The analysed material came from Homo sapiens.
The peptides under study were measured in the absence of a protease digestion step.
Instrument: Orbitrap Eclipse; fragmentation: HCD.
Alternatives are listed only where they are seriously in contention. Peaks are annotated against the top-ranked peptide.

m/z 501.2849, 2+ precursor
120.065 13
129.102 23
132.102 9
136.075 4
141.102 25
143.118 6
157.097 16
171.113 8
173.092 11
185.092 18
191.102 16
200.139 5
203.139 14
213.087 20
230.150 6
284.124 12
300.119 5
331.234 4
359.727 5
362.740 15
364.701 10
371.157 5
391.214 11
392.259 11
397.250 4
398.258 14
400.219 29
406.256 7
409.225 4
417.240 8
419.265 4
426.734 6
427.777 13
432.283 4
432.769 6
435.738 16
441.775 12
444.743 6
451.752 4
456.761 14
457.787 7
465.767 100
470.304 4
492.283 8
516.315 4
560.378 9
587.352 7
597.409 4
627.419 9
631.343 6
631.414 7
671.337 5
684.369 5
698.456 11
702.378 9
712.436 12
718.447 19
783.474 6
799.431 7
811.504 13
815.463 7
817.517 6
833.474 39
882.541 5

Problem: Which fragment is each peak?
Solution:
132.102  y1 +L
203.139  y2 +A
331.234  y3 +K
432.283  y4 +T
560.378  y5 +K
631.414  y6 +A
718.447  y7 +S
359.727  y7++
833.474  y8 +D
417.240  y8++
465.767  y9++ +P
284.124  b3 +APD
371.157  b4 +S
671.337  b7 +AKT
799.431  b8 +K
400.219  b8++
435.738  b9++ +A
815.463  y8-H2O
456.761  y9-H2O++
391.214  b8-H2O++
426.734  b9-H2O++
141.102  a2
492.283  prec-H2O++
185.092  PD-CO internal
200.139  AK internal
213.087  PD internal
230.150  KT internal
300.119  PDS internal

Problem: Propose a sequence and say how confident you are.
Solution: APDSAKTKAL, almost certain

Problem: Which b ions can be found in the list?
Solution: b3, b4, b7, b8 and b9.

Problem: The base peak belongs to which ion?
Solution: m/z 465.767 is due to y9++, that is, the last 9 residues (PDSAKTKAL), charge 2+.

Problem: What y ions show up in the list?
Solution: y1, y2, y3, y4, y5, y6, y7, y8 and y9.

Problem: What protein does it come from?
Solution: ELKS/Rab6-interacting/CAST family member 1 (ERC1, Q8IUD2), residues 371 to 380.